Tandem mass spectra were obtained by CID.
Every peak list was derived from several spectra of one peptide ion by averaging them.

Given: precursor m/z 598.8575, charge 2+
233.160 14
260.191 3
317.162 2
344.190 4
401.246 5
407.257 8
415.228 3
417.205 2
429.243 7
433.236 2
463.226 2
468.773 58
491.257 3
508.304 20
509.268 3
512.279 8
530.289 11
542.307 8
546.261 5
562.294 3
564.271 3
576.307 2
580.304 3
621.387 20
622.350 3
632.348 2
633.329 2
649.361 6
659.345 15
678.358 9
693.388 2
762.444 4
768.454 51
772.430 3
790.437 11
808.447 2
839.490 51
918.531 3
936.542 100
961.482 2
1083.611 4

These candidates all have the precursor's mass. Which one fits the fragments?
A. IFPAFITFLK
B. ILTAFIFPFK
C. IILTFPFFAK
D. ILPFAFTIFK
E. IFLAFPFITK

IFPAFITFLK, choice A. Matched b and y ions: 13 for A, 2 for B, 4 for C, 5 for D and 5 for E.

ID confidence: secure
Matched peaks:
- a_2, 233.160
- y_2, 260.191
- a_4, 401.246
- y_3, 407.257
- b_4, 429.243
- int AFIT, 433.236
- int FPAF, 463.226
- y_8++, 468.773
- y_4, 508.304
- int FITF, 509.268
- int PAFIT, 530.289
- y_9++, 542.307
- b_5, 576.307
- y_5, 621.387
- a_7, 762.444
- y_6, 768.454
- b_7-H2O, 772.430
- b_7, 790.437
- y_7, 839.490
- y_8-H2O, 918.531
- y_8, 936.542
- y_9, 1083.611